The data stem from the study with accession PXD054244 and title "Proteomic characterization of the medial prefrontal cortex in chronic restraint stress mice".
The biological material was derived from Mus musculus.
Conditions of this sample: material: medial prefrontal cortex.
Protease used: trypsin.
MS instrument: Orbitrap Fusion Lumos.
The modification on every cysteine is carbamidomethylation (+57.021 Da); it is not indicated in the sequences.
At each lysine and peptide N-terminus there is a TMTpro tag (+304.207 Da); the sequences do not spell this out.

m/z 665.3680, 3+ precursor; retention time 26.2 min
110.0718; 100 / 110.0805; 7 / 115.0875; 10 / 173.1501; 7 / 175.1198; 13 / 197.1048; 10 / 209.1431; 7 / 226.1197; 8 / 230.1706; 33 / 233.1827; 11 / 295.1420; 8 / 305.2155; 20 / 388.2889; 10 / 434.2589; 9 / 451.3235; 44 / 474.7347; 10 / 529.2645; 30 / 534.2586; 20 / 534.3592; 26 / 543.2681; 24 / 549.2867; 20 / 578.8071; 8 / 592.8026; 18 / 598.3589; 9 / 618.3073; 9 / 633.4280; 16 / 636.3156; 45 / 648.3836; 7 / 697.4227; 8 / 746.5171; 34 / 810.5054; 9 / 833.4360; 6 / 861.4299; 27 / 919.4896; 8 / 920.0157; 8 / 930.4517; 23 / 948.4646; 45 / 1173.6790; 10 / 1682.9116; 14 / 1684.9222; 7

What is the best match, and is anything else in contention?
- EDSPQSHVLVM[Oxidation]K	99%

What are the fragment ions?
Imm-H 110.0718; b(3) 636.3156; b(6) 948.4646; y(1) 451.3235; y(4)-CH4SO 746.5171; b(5) 861.4299; y(2)-CH4SO 534.3592; b(7)²⁺ 543.2681; b(6)-H2O 930.4517; intact tag 305.2155; b(2) 549.2867; b(7)-H2O²⁺ 534.2586; b(8)²⁺ 592.8026; y(3)-CH4SO 633.4280; y(2) 598.3589; y(4) 810.5054; b(3)-H2O 618.3073; b(1) 434.2589; int. PQ 226.1197; y(3) 697.4227; a(5) 833.4360

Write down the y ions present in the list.
y1, y2, y3 and y4.

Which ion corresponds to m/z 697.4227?
The peak at m/z 697.4227 is y(3): the last 3 residues (VMK), charge 1+.